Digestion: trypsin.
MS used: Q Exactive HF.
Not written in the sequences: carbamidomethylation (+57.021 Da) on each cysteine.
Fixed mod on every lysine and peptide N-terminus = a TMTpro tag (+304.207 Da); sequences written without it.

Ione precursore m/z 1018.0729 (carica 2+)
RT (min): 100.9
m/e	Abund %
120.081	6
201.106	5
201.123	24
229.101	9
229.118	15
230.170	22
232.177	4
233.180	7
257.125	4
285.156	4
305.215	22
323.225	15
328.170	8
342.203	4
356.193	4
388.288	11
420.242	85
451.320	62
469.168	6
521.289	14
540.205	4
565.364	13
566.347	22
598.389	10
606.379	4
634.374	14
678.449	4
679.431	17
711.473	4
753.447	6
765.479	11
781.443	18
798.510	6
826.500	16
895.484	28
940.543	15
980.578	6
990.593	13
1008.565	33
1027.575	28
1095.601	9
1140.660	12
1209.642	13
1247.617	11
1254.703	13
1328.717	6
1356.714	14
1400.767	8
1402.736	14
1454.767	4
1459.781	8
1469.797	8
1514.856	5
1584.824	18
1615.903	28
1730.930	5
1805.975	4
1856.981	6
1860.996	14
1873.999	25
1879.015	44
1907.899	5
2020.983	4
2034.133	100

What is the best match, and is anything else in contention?
N[+0.9840]TLFNLSNFLDK (very strong)

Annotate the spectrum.
* 120.081 = F immonium
* 201.123 = internal LS
* 229.118 = internal LD
* 305.215 = cleaved tag
* 420.242 = b1
* 451.320 = y1
* 521.289 = b2
* 566.347 = y2
* 606.379 = a3
* 634.374 = b3
* 679.431 = y3
* 753.447 = a4
* 781.443 = b4
* 826.500 = y4
* 895.484 = b5
* 940.543 = y5
* 980.578 = a6
* 1008.565 = b6
* 1027.575 = y6
* 1095.601 = b7
* 1140.660 = y7
* 1209.642 = b8
* 1254.703 = y8
* 1328.717 = a9
* 1356.714 = b9
* 1469.797 = b10
* 1514.856 = y10
* 1584.824 = b11
* 1615.903 = y11